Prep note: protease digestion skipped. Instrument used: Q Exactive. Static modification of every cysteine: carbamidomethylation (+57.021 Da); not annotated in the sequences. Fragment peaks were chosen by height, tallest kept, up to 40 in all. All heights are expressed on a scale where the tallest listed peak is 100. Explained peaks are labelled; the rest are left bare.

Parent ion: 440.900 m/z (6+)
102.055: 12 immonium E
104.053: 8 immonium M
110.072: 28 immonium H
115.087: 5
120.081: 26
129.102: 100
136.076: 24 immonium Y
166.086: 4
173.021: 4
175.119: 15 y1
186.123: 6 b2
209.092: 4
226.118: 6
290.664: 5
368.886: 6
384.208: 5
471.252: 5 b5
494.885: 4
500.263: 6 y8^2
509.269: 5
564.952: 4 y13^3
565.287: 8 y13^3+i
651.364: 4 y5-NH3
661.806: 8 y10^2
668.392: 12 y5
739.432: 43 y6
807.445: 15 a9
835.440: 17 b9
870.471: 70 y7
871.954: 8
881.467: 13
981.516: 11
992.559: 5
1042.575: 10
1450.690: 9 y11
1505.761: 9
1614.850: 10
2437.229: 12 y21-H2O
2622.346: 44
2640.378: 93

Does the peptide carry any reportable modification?
No.

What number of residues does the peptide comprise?
23 amino acid residues.

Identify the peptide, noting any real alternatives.
#1 GKEGVHGGLINKKCYEMASHLRR [very strong, 99%]

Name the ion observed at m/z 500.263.
m/z 500.263 is due to y8^2, that is, the last 8 residues (EMASHLRR), charge 2+.

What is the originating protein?
Profilin-1 (Pfn1, P62962), residues 115 to 137.

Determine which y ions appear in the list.
y1, y5, y6, y7, y8, y10, y11 and y13.